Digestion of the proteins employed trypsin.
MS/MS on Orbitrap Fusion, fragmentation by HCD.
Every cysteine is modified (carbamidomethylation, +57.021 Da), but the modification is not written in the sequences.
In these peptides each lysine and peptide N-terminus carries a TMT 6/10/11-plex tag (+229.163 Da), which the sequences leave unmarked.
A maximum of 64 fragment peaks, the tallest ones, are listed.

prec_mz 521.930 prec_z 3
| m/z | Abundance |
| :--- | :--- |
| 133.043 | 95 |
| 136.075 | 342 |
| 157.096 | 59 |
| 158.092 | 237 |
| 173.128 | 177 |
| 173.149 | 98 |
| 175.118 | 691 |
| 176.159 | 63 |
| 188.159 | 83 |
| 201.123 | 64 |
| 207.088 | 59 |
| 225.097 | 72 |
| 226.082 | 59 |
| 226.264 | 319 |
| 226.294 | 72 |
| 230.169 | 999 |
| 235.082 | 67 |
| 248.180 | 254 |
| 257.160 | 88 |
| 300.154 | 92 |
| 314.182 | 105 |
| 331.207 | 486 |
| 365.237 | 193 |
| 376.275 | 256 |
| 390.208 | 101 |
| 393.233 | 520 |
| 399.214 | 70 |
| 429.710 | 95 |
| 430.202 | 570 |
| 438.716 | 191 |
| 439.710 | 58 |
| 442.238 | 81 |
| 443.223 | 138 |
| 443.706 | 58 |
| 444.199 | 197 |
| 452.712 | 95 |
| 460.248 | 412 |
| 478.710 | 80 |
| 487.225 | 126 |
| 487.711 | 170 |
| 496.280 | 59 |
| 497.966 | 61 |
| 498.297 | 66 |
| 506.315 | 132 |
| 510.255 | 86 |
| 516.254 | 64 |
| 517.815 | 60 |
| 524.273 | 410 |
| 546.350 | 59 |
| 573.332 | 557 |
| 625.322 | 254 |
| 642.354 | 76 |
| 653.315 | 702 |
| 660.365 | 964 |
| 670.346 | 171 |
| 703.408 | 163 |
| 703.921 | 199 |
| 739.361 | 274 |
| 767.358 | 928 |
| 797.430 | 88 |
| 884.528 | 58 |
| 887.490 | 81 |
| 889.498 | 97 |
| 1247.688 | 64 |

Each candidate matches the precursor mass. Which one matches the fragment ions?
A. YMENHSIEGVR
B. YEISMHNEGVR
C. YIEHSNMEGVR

A (YMENHSIEGVR). For the b and y ions, the match counts are 12 for A, 4 for B and 5 for C.

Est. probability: 0.99
Annotated peaks:
175.118: y1
331.207: y3
460.248: y4
573.332: y5
660.365: y6
797.430: y7
399.214: y7^2+
393.233: b1
524.273: b2
653.315: b3
767.358: b4
452.712: b5^2+
158.092: y1-NH3
257.160: y2-NH3
314.182: y3-NH3
442.238: y4-H2O
443.223: y4-NH3
642.354: y6-H2O
390.208: y7-H2O^2+
443.706: b5-H2O^2+
444.199: b5-NH3^2+
487.225: b6-H2O^2+
487.711: b6-NH3^2+
365.237: a1
496.280: a2
625.322: a3
739.361: a4
516.254: p-NH3^3+
157.096: internal-GV
173.128: internal-SI-CO
201.123: internal-SI
207.088: internal-HS-H2O
225.097: internal-HS
300.154: internal-IEG
136.075: imm Y
230.169: cleaved tag